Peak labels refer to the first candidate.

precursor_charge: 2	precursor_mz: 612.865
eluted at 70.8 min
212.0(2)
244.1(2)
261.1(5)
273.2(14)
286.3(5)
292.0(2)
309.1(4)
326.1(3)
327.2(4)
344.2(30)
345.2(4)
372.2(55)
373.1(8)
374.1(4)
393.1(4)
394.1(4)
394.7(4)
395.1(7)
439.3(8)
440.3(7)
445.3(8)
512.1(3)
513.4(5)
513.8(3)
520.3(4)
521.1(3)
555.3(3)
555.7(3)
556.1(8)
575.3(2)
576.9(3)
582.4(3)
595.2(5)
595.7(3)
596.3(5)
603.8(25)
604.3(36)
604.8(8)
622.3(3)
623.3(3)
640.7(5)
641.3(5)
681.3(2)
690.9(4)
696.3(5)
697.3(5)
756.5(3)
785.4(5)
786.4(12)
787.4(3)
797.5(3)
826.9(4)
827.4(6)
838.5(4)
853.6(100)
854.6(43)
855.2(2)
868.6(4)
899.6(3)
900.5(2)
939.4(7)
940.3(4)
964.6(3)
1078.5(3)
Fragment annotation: 261.1 y2; 445.3 y4; 756.5 y7; 853.6 y8; 273.2 b3; 372.2 b4; 582.4 b6; 964.6 b10; 344.2 a4; 604.3 precursor-H2O^2; 373.1 b4+i; 854.6 y8+i
Top hit: ASNVPIVVAINK [99%]
Calculated mass: 1223.7238 Da | Protein: Translation initiation factor IF-2, chloroplastic (AB1Y20_008484, A0AB34IRM9) | Location: 386-397 | Organism: Prymnesium parvum | Residues whose order the peaks leave open: A1-N3, A9-I10, N11-K12

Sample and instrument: Sample: Prymnesium parvum. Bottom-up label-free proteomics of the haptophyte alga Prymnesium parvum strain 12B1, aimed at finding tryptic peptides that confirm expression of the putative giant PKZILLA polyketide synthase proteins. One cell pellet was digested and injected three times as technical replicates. Recorded for this sample: strain: 12B1; material: lyophilized cell pellet; extract: tryptic peptides (urea/SDS lysate). Digestion: trypsin. Note that the data were acquired on Orbitrap Fusion with CID fragmentation. Fragment tolerance: 0.5 m/z.